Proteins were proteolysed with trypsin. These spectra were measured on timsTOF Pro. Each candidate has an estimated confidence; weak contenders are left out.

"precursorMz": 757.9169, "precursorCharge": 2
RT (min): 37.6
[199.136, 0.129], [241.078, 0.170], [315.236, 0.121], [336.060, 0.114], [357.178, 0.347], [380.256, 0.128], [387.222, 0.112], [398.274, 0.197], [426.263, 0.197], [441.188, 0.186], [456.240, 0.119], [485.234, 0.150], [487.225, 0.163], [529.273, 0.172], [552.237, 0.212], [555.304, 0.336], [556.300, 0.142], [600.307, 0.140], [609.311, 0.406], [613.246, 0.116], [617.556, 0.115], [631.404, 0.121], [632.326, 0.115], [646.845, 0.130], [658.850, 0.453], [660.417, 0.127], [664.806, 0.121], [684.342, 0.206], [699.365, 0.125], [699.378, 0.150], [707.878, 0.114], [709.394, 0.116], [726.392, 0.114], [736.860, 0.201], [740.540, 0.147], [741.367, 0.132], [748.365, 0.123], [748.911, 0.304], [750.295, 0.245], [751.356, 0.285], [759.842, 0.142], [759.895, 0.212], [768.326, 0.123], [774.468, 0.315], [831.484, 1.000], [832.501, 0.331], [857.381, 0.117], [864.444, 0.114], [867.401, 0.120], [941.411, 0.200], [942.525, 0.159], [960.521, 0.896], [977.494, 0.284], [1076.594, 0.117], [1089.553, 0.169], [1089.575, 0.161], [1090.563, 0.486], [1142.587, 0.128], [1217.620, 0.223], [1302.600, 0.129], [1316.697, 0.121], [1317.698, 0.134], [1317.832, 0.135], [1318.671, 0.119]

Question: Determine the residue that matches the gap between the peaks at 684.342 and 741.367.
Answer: The gap is 57.025, which matches glycine (G), residue mass 57.021.

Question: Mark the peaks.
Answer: a(4) (398.274); b(4) (426.263); internal-VVQE (456.240); b(5) (555.304); y(12)-H2O++ (600.307); y(12)++ (609.311); y(13)++ (658.850); b(6) (684.342); y(14)-H2O++ (699.378); b(7) (741.367); parent-H2O++ (748.911); y(8) (774.468); y(9) (831.484); b(9)-H2O (867.401); y(10)-H2O (942.525); y(10) (960.521); y(11) (1089.575); b(12) (1142.587); y(12) (1217.620); y(13) (1316.697); y(13) M+1 (1317.698)

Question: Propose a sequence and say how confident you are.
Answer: {"VVVQEEGGSGLSLIK": "99%"}

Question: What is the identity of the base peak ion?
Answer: Ion: y(9). m/z: 831.484. Corresponds to the last 9 residues (GGSGLSLIK), charge 1+.

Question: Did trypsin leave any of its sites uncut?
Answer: It has none.

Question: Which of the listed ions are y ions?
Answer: y8, y9, y10, y11, y12 and y13.